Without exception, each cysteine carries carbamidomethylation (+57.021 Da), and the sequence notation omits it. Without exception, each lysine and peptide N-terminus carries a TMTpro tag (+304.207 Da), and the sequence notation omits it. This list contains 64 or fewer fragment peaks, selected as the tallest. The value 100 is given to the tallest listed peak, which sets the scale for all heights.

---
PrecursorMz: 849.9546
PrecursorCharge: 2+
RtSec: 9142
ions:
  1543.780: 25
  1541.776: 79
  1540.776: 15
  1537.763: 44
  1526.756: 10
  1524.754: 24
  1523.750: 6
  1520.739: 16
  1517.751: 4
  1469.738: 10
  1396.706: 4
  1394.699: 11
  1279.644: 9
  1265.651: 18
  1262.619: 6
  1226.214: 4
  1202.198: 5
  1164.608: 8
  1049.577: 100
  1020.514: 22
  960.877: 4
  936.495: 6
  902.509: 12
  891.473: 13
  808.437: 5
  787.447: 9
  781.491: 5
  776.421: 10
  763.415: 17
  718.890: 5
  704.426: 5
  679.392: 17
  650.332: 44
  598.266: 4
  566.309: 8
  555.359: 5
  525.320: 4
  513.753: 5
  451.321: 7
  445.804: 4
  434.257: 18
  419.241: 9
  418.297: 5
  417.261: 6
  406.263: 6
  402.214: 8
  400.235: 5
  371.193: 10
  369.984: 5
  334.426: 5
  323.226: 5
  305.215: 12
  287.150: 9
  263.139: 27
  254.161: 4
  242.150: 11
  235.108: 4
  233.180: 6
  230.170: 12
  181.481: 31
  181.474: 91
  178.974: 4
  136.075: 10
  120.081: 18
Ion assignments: 263.139 (y2); 419.241 (y3); 566.309 (y4); 679.392 (y5); 808.437 (y6); 936.495 (y7); 1049.577 (y8); 1164.608 (y9); 1265.651 (y10); 434.257 (b1); 650.332 (b3); 763.415 (b4); 891.473 (b5); 1020.514 (b6); 718.890 (b9 2+); 402.214 (y3-NH3); 406.263 (a1); 371.193 (LQE internal); 417.261 (LFR internal); 120.081 (imm. F); 305.215 (cleaved tag)
Peptide call: ETDLQELFRPF
Posterior probability: 99%
Formula: C72[13C]7H120N16[15N]2O23 | Calculated mass: 1697.8949 Da | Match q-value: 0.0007 | Termini: one end was not made by the enzyme

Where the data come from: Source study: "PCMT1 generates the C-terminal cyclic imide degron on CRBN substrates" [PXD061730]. The study's record names Homo sapiens and Mus musculus. Recorded for this sample: run type: fraction series; material: hippocampus; tmt channels: wild type and Crbn knockout mice (4 each); fraction: 10. Peptides were generated by digestion with trypsin. Spectra were acquired by HCD fragmentation; the instrument was Orbitrap Eclipse.